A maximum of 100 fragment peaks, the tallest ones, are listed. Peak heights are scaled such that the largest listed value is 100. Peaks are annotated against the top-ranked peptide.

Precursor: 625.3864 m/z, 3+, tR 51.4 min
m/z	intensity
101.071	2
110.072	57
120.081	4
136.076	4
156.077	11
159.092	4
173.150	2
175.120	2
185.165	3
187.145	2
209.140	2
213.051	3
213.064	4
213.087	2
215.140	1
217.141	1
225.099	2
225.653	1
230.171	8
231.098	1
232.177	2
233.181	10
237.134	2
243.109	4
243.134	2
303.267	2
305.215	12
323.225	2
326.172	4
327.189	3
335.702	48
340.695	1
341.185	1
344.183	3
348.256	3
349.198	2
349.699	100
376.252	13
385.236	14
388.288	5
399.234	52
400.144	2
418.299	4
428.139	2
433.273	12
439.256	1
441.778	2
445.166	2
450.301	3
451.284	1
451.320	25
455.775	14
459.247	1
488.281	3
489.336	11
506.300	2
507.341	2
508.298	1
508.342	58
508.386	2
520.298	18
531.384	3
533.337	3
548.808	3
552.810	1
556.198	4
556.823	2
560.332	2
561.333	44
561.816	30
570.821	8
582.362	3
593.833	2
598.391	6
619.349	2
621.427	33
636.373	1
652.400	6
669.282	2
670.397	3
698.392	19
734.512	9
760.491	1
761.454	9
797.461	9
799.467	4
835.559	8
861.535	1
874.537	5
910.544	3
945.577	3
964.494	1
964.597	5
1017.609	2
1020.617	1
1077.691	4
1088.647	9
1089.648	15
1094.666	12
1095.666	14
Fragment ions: 451.320 is y1+ +K(tmtpro); 508.342 is y2+ +G; 621.427 is y3+ +I; 734.512 is y4+ +L; 835.559 is y5+ +T; 964.597 is y6+ +E; 1077.691 is y7+ +I; 433.273 is b1+ +(tmtpro)-Q; 561.333 is b2+ +Q; 698.392 is b3+ +H; 349.699 is b3++; 797.461 is b4+ +V; 399.234 is b4++; 910.544 is b5+ +I; 455.775 is b5++; 520.298 is b6++ +E; 570.821 is b7++ +T; 340.695 is b3-H2O++; 341.185 is b3-NH3++; 561.816 is b7-H2O++; 533.337 is a2+; 670.397 is a3+; 187.145 is TL-CO internal; 209.140 is HV-CO internal; 213.087 is ET-H2O internal; 215.140 is TL internal; 231.098 is ET internal; 237.134 is HV internal; 243.134 is IE internal; 326.172 is IET-H2O internal; 344.183 is IET internal; 101.071 is imm(Q); 110.072 is imm(H); 305.215 is intact tag
First choice: (tmtpro)-QQHVIETLIGK(tmtpro) [near certain, 99%]
Molecular formula: C72[13C]14H146N18[15N]4O23
Calculated mass: 1873.1282 Da
Mass error: +4.9 ppm
Explained intensity: 64%
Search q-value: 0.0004
Protein: T-complex protein 1 subunit epsilon (CCT5, P48643)
Location: 503-513
Species: Homo sapiens
Observed mass: 1873.137 Da
Order not shown by the fragments: none

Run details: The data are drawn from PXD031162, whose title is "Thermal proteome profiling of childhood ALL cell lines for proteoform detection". Sample source (organism): Homo sapiens. The sample: material: cells; health: childhood B cell precursor acute lymphoblastic leukemia; extract: soluble protein after heat treatment; fraction: 55. The protein sample was treated with trypsin for digestion. Mass spectrometer: Q Exactive HF. Fragmentation method: HCD.